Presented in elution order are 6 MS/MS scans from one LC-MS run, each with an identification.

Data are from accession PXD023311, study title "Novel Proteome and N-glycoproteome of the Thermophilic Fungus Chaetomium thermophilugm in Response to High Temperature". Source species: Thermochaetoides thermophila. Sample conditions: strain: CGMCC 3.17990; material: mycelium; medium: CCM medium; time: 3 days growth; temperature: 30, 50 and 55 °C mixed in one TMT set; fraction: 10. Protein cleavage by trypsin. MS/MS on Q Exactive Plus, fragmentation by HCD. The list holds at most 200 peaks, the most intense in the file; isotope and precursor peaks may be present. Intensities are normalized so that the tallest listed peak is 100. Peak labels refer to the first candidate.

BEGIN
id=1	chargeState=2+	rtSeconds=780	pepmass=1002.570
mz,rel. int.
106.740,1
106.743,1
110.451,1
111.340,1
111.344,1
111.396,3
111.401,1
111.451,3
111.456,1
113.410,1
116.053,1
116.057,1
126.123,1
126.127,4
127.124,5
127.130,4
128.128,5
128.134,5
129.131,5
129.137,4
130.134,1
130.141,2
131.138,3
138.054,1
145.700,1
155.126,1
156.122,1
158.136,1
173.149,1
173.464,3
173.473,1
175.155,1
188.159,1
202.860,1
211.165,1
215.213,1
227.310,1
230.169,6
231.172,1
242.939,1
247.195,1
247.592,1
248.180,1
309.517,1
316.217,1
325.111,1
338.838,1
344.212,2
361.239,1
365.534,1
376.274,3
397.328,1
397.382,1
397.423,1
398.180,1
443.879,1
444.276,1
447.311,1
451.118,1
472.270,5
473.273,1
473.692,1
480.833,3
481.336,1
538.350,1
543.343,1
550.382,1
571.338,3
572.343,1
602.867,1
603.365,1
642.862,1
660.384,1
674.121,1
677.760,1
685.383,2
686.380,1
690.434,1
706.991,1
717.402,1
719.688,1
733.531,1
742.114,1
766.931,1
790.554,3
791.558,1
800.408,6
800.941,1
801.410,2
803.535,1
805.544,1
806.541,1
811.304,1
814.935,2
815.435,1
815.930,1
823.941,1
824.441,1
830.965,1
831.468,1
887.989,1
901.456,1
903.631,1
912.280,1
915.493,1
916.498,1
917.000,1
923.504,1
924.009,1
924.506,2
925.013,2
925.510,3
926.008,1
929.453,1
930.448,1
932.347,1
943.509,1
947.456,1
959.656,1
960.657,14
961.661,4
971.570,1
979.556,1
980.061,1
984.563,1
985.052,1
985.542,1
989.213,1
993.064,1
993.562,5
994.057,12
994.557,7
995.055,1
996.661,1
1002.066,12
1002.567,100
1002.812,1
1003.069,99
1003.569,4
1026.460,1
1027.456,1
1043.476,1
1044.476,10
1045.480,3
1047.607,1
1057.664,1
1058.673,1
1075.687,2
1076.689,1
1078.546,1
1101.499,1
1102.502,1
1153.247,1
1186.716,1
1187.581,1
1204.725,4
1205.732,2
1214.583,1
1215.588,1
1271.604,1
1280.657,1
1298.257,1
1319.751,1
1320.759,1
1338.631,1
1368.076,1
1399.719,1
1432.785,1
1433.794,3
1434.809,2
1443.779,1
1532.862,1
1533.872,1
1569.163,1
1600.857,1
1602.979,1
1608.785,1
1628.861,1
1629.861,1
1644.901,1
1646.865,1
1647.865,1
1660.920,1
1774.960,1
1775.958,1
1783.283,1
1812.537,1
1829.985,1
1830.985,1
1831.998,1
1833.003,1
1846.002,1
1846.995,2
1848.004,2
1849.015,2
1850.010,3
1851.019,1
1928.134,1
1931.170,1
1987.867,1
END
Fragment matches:
- 376.274: y1 +K(+229.16)
- 733.531: y2 +K(+229.16)
- 790.554: y3 +G
- 903.631: y4 +L
- 960.657: y5 +G
- 1075.687: y6 +D
- 538.350: y6^2+
- 1204.725: y7 +E
- 602.867: y7^2+
- 1319.751: y8 +D
- 660.384: y8^2+
- 1433.794: y9 +N
- 717.402: y9^2+
- 1532.862: y10 +V
- 766.931: y10^2+
- 1660.920: y11 +Q
- 830.965: y11^2+
- 344.212: b1 +(+229.16)-N
- 472.270: b2 +Q
- 571.338: b3 +V
- 685.383: b4 +N
- 800.408: b5 +D
- 929.453: b6 +E
- 1044.476: b7 +D
- 1101.499: b8 +G
- 1214.583: b9 +L
- 1271.604: b10 +G
- 1628.861: b11 +K(+229.16)
- 814.935: b11^2+
- 1057.664: y6-H2O
- 1186.716: y7-H2O
- 1026.460: b7-H2O
- 1027.456: b7-NH3
- 316.217: a1
- 444.276: a2
- 543.343: a3
- 901.456: a6
- 1600.857: a11
- 993.562: precursor-H2O^2+
- 994.057: precursor-NH3^2+
- 1002.567: precursor^2+
- 230.169: intact tag
- 126.123: tag reporter
- 126.127: tag reporter
- 127.124: tag reporter
- 127.130: tag reporter
- 128.128: tag reporter
- 128.134: tag reporter
- 129.131: tag reporter
- 129.137: tag reporter
- 130.134: tag reporter
- 130.141: tag reporter
- 131.138: tag reporter
- 231.172: intact tag iso1
- 473.273: b2 iso1
- 572.343: b3 iso1
- 603.365: y7^2+ iso1
- 686.380: b4 iso1
- 791.558: y3 iso1
- 801.410: b5 iso1
- 815.435: b11^2+ iso1
- 815.930: b11^2+ iso2
- 831.468: y11^2+ iso1
- 961.661: y5 iso1
- 994.557: precursor-NH3^2+ iso1
- 995.055: precursor-NH3^2+ iso2
- 1003.069: precursor^2+ iso1
- 1003.569: precursor^2+ iso2
- 1045.480: b7 iso1
- 1076.689: y6 iso1
- 1102.502: b8 iso1
- 1205.732: y7 iso1
- 1215.588: b9 iso1
- 1320.759: y8 iso1
- 1434.809: y9 iso1
- 1533.872: y10 iso1
- 1629.861: b11 iso1
Proposed peptide: (+229.16)-NQVNDEDGLGK(+229.16)K(+229.16) (confidence 0.99)
Precursor neutral mass: 2003.125 Da

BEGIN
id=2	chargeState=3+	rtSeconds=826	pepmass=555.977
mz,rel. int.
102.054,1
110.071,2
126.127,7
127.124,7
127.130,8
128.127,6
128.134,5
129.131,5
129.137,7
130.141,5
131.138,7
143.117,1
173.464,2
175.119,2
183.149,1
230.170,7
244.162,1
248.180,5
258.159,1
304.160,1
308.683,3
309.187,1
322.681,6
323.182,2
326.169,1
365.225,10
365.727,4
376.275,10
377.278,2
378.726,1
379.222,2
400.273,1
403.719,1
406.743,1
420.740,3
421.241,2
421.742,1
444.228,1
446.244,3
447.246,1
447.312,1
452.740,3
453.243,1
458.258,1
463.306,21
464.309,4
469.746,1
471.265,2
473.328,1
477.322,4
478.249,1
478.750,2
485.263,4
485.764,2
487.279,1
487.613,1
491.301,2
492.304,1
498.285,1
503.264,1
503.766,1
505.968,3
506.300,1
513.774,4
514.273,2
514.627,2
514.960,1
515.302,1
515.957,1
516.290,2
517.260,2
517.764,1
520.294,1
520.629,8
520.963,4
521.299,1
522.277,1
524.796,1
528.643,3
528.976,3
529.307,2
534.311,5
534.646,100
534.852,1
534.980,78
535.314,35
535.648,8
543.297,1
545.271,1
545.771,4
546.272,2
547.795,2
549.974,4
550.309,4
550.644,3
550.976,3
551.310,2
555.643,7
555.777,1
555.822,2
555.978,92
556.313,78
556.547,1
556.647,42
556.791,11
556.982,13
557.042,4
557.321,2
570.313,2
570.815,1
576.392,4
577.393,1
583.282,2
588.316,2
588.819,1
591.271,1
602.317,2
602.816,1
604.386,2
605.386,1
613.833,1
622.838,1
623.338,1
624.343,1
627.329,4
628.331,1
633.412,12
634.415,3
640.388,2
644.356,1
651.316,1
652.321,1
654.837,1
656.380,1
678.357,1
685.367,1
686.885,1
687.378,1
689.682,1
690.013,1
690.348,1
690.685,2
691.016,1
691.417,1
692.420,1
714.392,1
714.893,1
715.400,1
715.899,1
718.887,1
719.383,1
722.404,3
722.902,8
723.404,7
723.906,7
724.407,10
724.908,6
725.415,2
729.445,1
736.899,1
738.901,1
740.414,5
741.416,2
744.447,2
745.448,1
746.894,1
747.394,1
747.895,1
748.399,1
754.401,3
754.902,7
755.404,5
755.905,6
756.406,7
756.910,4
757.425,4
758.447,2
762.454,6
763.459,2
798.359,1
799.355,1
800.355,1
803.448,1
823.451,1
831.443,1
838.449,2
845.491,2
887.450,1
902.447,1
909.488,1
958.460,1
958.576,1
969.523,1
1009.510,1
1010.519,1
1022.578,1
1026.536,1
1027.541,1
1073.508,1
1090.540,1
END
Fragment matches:
- 376.275: y1 +K(+229.16)
- 463.306: y2 +S
- 576.392: y3 +L
- 633.412: y4 +G
- 762.454: y5 +E
- 909.488: y6 +M(+15.99)
- 1022.578: y7 +I
- 258.159: b2^2+ +(+229.16)-RE
- 644.356: b3 +E
- 322.681: b3^2+
- 379.222: b4^2+ +I
- 452.740: b5^2+ +M(+15.99)
- 517.260: b6^2+ +E
- 1090.540: b7 +G
- 545.771: b7^2+
- 602.317: b8^2+ +L
- 744.447: y5-H2O
- 845.491: y6-CH4SO
- 446.244: y6-H2O^2+
- 958.576: y7-CH4SO
- 498.285: b2-NH3
- 627.329: b3-NH3
- 740.414: b4-NH3
- 887.450: b5-NH3
- 444.228: b5-NH3^2+
- 969.523: b6-CH4SO
- 1026.536: b7-CH4SO
- 1073.508: b7-NH3
- 534.646: precursor-CH4SO^3+
- 549.974: precursor-H2O^3+
- 555.978: precursor^3+
- 102.054: immonium E
- 230.170: intact tag
- 126.127: tag reporter
- 127.124: tag reporter
- 127.130: tag reporter
- 128.127: tag reporter
- 128.134: tag reporter
- 129.131: tag reporter
- 129.137: tag reporter
- 130.141: tag reporter
- 131.138: tag reporter
- 323.182: b3^2+ iso1
- 377.278: y1 iso1
- 453.243: b5^2+ iso1
- 464.309: y2 iso1
- 517.764: b6^2+ iso1
- 534.980: precursor-CH4SO^3+ iso1
- 535.314: precursor-CH4SO^3+ iso2
- 535.648: precursor-CH4SO^3+ iso3
- 546.272: b7^2+ iso1
- 550.309: precursor-H2O^3+ iso1
- 550.644: precursor-H2O^3+ iso2
- 550.976: precursor-H2O^3+ iso3
- 556.313: precursor^3+ iso1
- 556.647: precursor^3+ iso2
- 556.982: precursor^3+ iso3
- 577.393: y3 iso1
- 602.816: b8^2+ iso1
- 628.331: b3-NH3 iso1
- 634.415: y4 iso1
- 741.416: b4-NH3 iso1
- 745.448: y5-H2O iso1
- 763.459: y5 iso1
- 1027.541: b7-CH4SO iso1
Proposed peptide: (+229.16)-REEIM(+15.99)EGLSK(+229.16) (confidence 0.99)
Precursor neutral mass: 1664.909 Da

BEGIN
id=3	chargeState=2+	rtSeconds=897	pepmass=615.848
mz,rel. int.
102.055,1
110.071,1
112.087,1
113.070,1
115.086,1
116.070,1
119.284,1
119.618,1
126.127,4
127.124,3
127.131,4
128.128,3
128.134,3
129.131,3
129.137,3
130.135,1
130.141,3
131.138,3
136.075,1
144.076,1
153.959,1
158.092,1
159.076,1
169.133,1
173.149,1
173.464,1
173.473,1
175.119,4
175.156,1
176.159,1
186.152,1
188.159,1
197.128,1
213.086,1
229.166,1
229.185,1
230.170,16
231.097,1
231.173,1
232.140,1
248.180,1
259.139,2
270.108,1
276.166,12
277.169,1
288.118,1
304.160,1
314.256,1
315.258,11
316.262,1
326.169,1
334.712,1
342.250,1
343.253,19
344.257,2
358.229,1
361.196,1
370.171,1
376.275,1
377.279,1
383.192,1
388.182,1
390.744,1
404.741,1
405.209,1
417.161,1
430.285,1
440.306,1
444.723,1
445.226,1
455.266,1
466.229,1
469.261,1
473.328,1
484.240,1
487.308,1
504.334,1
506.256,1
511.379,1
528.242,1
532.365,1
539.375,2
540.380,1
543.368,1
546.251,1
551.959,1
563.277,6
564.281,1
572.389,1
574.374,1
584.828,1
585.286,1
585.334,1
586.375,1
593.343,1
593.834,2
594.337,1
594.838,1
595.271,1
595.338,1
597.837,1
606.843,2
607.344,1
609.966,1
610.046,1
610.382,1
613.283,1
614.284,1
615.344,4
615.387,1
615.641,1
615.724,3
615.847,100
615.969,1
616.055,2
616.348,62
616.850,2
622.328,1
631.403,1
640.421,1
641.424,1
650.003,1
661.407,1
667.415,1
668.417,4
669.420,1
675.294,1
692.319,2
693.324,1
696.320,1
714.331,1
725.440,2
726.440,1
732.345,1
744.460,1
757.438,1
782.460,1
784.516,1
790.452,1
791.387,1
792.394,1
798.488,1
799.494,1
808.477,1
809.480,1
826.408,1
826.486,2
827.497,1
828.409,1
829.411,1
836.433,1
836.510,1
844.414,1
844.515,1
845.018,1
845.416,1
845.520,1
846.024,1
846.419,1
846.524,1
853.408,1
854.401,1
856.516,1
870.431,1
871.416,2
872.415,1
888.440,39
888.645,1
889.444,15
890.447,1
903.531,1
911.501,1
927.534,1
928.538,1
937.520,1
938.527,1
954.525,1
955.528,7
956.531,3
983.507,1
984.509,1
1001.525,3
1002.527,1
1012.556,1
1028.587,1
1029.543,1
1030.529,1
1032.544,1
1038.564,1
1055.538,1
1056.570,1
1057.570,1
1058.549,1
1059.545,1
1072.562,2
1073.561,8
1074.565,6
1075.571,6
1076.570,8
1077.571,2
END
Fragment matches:
- 175.119: y1 +R
- 276.166: y2 +T
- 405.209: y3 +E
- 506.256: y4 +T
- 563.277: y5 +G
- 692.319: y6 +E
- 791.387: y7 +V
- 888.440: y8 +P
- 444.723: y8^2+
- 343.253: b1 +(+229.16)-L
- 440.306: b2 +P
- 539.375: b3 +V
- 668.417: b4 +E
- 725.440: b5 +G
- 826.486: b6 +T
- 955.528: b7 +E
- 1056.570: b8 +T
- 158.092: y1-NH3
- 259.139: y2-NH3
- 388.182: y3-NH3
- 546.251: y5-NH3
- 675.294: y6-NH3
- 870.431: y8-H2O
- 871.416: y8-NH3
- 808.477: b6-H2O
- 937.520: b7-H2O
- 1038.564: b8-H2O
- 315.258: a1
- 511.379: a3
- 640.421: a4
- 798.488: a6
- 927.534: a7
- 1028.587: a8
- 606.843: precursor-H2O^2+
- 615.847: precursor^2+
- 159.076: int GT
- 169.133: int PV-CO
- 197.128: int PV
- 213.086: int TE-H2O
- 231.097: int TE
- 270.108: int EGT-H2O
- 288.118: int EGT
- 326.169: int PVE
- 383.192: int PVEG
- 417.161: int EGTE
- 484.240: int PVEGT
- 613.283: int PVEGTE
- 102.055: immonium E
- 112.087: immonium R-NH3
- 230.170: intact tag
- 126.127: tag reporter
- 127.124: tag reporter
- 127.131: tag reporter
- 128.128: tag reporter
- 128.134: tag reporter
- 129.131: tag reporter
- 129.137: tag reporter
- 130.135: tag reporter
- 130.141: tag reporter
- 131.138: tag reporter
- 231.173: intact tag iso1
- 277.169: y2 iso1
- 316.262: a1 iso1
- 344.257: b1 iso1
- 445.226: y8^2+ iso1
- 540.380: b3 iso1
- 564.281: y5 iso1
- 607.344: precursor-H2O^2+ iso1
- 614.284: int PVEGTE iso1
- 616.348: precursor^2+ iso1
- 616.850: precursor^2+ iso2
- 641.424: a4 iso1
- 669.420: b4 iso1
- 693.324: y6 iso1
- 726.440: b5 iso1
- 792.394: y7 iso1
- 799.494: a6 iso1
- 809.480: b6-H2O iso1
- 872.415: y8-NH3 iso1
- 889.444: y8 iso1
- 890.447: y8 iso2
- 928.538: a7 iso1
- 938.527: b7-H2O iso1
- 956.531: b7 iso1
- 1057.570: b8 iso1
Proposed peptide: (+229.16)-LPVEGTETR (confidence 0.99)
Precursor neutral mass: 1229.681 Da

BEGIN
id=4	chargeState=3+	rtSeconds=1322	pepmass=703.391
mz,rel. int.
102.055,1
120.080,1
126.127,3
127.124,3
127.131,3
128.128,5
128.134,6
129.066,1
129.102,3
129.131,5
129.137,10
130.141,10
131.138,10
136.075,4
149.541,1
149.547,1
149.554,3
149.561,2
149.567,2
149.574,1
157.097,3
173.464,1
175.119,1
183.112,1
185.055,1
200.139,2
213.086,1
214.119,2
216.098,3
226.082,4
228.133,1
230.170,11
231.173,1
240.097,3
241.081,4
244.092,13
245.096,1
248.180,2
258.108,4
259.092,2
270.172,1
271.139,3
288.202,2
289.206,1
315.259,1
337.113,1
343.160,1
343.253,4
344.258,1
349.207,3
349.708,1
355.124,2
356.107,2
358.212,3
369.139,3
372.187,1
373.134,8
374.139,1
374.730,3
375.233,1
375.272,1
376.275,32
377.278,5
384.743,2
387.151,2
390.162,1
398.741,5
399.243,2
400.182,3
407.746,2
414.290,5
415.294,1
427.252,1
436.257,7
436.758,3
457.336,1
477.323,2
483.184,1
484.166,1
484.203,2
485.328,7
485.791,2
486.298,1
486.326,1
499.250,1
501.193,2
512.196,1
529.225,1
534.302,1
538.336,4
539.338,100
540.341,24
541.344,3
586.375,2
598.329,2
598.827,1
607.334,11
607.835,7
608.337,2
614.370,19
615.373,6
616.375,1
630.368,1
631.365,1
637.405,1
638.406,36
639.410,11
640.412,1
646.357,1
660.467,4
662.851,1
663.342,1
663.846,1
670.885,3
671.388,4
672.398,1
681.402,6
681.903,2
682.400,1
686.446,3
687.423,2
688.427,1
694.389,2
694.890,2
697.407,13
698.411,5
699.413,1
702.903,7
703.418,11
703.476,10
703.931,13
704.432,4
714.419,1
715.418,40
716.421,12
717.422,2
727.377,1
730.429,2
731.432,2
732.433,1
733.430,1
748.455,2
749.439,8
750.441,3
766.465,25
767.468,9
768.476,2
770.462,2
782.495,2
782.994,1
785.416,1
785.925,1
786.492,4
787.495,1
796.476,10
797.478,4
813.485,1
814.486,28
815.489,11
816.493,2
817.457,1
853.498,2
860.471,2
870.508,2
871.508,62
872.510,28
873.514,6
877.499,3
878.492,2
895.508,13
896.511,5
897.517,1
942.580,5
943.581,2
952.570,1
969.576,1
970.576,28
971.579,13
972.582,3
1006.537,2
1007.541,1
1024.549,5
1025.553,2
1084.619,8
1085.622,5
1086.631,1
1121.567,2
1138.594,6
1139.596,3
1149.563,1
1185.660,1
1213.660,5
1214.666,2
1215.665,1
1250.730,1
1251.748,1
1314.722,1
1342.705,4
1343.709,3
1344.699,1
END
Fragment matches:
- 376.275: y1 +K(+229.16)
- 539.338: y2 +Y
- 270.172: y2^2+
- 638.406: y3 +V
- 766.465: y4 +Q
- 895.508: y5 +E
- 1024.549: y6 +E
- 1138.594: y7 +N
- 343.253: b1 +(+229.16)-L
- 414.290: b2 +A
- 485.328: b3 +A
- 614.370: b4 +E
- 715.418: b5 +T
- 814.486: b6 +V
- 871.508: b7 +G
- 970.576: b8 +V
- 1084.619: b9 +N
- 1213.660: b10 +E
- 1342.705: b11 +E
- 748.455: y4-H2O
- 749.439: y4-NH3
- 877.499: y5-H2O
- 1006.537: y6-H2O
- 1121.567: y7-NH3
- 697.407: b5-H2O
- 796.476: b6-H2O
- 853.498: b7-H2O
- 952.570: b8-H2O
- 315.259: a1
- 457.336: a3
- 586.375: a4
- 687.423: a5
- 786.492: a6
- 942.580: a8
- 1185.660: a10
- 129.102: int VG-CO
- 157.097: int VG
- 200.139: int QV-CO
- 214.119: int VN
- 216.098: int NE-CO
- 226.082: int NE-H2O
- 228.133: int QV
- 240.097: int EQ-H2O
- 241.081: int EE-H2O
- 244.092: int NE
- 258.108: int EQ
- 259.092: int EE
- 271.139: int GVN
- 343.160: int VNE
- 355.124: int NEE-H2O
- 369.139: int EEQ-H2O
- 373.134: int NEE
- 387.151: int EEQ
- 400.182: int GVNE
- 501.193: int NEEQ
- 102.055: immonium E
- 136.075: immonium Y
- 230.170: intact tag
- 126.127: tag reporter
- 127.124: tag reporter
- 127.131: tag reporter
- 128.128: tag reporter
- 128.134: tag reporter
- 129.131: tag reporter
- 129.137: tag reporter
- 130.141: tag reporter
- 131.138: tag reporter
- 231.173: intact tag iso1
- 245.096: int NE iso1
- 344.258: b1 iso1
- 374.139: int NEE iso1
- 377.278: y1 iso1
- 415.294: b2 iso1
- 540.341: y2 iso1
- 541.344: y2 iso2
- 615.373: b4 iso1
- 616.375: b4 iso2
- 639.410: y3 iso1
- 640.412: y3 iso2
- 688.427: a5 iso1
- 698.411: b5-H2O iso1
- 699.413: b5-H2O iso2
- 716.421: b5 iso1
- 717.422: b5 iso2
- 750.441: y4-NH3 iso1
- 767.468: y4 iso1
- 768.476: y4 iso2
- 787.495: a6 iso1
- 797.478: b6-H2O iso1
- 815.489: b6 iso1
- 816.493: b6 iso2
- 872.510: b7 iso1
- 873.514: b7 iso2
- 896.511: y5 iso1
- 897.517: y5 iso2
- 943.581: a8 iso1
- 971.579: b8 iso1
- 972.582: b8 iso2
- 1007.541: y6-H2O iso1
- 1025.553: y6 iso1
- 1085.622: b9 iso1
- 1086.631: b9 iso2
- 1139.596: y7 iso1
- 1214.666: b10 iso1
- 1215.665: b10 iso2
- 1343.709: b11 iso1
Proposed peptide: (+229.16)-LAAETVGVNEEQVYK(+229.16) (confidence 0.99)
Precursor neutral mass: 2107.151 Da

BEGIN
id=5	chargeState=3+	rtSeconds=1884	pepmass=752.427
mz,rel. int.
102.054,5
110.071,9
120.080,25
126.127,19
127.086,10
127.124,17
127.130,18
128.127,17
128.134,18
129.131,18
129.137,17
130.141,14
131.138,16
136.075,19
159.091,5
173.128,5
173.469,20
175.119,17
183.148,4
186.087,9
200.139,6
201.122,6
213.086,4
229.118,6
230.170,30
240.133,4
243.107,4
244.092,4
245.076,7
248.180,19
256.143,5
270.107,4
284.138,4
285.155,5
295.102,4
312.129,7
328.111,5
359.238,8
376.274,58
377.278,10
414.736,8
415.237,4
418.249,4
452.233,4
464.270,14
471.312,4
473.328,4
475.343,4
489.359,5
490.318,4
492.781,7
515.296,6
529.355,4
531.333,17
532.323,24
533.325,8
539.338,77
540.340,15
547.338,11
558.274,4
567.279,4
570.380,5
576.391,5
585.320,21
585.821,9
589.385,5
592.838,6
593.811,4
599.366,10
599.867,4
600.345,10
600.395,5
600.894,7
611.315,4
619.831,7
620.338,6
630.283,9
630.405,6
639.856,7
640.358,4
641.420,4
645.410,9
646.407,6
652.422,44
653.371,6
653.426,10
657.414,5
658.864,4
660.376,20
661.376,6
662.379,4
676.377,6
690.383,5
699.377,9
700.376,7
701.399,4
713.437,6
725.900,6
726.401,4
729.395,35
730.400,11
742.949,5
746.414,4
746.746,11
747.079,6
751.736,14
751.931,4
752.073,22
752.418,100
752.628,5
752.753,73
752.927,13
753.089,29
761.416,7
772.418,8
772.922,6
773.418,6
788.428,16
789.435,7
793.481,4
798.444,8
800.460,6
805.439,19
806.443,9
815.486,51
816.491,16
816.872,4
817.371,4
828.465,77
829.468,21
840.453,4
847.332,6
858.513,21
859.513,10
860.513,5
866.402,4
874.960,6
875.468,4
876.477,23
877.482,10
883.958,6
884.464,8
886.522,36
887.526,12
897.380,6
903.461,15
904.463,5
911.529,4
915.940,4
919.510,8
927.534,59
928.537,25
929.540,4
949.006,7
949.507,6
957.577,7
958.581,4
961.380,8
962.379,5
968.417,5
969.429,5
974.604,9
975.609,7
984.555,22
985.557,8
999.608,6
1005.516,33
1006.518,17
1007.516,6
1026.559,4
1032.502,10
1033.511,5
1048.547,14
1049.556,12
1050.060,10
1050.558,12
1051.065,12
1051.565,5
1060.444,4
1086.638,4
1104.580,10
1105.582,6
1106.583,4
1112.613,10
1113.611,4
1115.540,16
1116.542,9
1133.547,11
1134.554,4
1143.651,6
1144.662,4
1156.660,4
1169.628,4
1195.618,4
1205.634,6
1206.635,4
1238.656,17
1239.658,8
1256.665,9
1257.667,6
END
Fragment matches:
- 376.274: y1 +K(+229.16)
- 539.338: y2 +Y
- 652.422: y3 +L
- 815.486: y4 +Y
- 886.522: y5 +A
- 999.608: y6 +L
- 1086.638: y7 +S
- 1143.651: y8 +G
- 471.312: b2 +(+229.16)-QL
- 729.395: b4 +EE
- 828.465: b5 +V
- 927.534: b6 +V
- 984.555: b7 +G
- 1112.613: b8 +Q
- 1169.628: b9 +G
- 1256.665: b10 +S
- 884.464: y14-NH3^2+
- 1238.656: b10-H2O
- 701.399: a4
- 746.746: precursor-NH3^3+
- 173.128: int SL-CO
- 186.087: int GQ
- 201.122: int SL
- 229.118: int EV
- 243.107: int GQG
- 285.155: int VGQ
- 102.054: immonium E
- 136.075: immonium Y
- 230.170: intact tag
- 126.127: tag reporter
- 127.124: tag reporter
- 127.130: tag reporter
- 128.127: tag reporter
- 128.134: tag reporter
- 129.131: tag reporter
- 129.137: tag reporter
- 130.141: tag reporter
- 131.138: tag reporter
- 377.278: y1 iso1
- 540.340: y2 iso1
- 653.426: y3 iso1
- 730.400: b4 iso1
- 747.079: precursor-NH3^3+ iso1
- 816.491: y4 iso1
- 829.468: b5 iso1
- 887.526: y5 iso1
- 928.537: b6 iso1
- 929.540: b6 iso2
- 985.557: b7 iso1
- 1113.611: b8 iso1
- 1144.662: y8 iso1
- 1239.658: b10-H2O iso1
- 1257.667: b10 iso1
Proposed peptide: (+229.16)-QLEEVVGQGSLAYLYK(+229.16) (confidence 0.99)
Precursor neutral mass: 2254.259 Da

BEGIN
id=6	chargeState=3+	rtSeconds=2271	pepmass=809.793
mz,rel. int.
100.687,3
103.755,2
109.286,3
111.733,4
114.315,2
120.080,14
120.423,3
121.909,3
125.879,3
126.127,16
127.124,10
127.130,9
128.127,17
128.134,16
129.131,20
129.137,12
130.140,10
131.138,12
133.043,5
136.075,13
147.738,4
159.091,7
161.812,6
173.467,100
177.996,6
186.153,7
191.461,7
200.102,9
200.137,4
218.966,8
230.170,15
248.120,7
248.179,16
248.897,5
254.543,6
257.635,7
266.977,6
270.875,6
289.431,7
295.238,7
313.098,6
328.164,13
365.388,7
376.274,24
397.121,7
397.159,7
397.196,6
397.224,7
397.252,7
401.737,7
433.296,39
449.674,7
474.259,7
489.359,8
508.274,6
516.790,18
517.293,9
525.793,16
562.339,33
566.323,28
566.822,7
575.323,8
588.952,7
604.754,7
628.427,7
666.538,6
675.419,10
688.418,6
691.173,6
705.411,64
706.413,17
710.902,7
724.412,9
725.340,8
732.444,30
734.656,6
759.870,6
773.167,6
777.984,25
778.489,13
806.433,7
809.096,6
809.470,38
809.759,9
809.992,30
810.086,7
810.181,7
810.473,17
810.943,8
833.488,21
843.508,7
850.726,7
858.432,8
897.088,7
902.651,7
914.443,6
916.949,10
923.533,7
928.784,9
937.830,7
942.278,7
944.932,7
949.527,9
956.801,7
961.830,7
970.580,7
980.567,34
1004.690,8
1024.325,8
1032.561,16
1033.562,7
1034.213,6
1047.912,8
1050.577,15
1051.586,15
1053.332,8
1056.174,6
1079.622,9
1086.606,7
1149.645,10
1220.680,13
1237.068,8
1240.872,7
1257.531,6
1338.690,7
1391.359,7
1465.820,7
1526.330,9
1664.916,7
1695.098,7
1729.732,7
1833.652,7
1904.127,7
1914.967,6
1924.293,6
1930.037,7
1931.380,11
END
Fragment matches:
- 376.274: y1 +K(+229.16)
- 433.296: y2 +G
- 562.339: y3 +E
- 675.419: y4 +I
- 732.444: y5 +G
- 833.488: y6 +T
- 980.567: y7 +F
- 1079.622: y8 +V
- 705.411: b4
- 949.527: b6 +PF
- 1050.577: b7 +T
- 1149.645: b8 +V
- 1220.680: b9 +A
- 1032.561: b7-H2O
- 120.080: immonium F
- 230.170: intact tag
- 126.127: tag reporter
- 127.124: tag reporter
- 127.130: tag reporter
- 128.127: tag reporter
- 128.134: tag reporter
- 129.131: tag reporter
- 129.137: tag reporter
- 130.140: tag reporter
- 131.138: tag reporter
- 706.413: b4 iso1
- 1033.562: b7-H2O iso1
- 1051.586: b7 iso1
Proposed peptide: (+229.16)-FLSQPFTVAQVFTGIEGK(+229.16) (confidence 0.99)
Precursor neutral mass: 2426.357 Da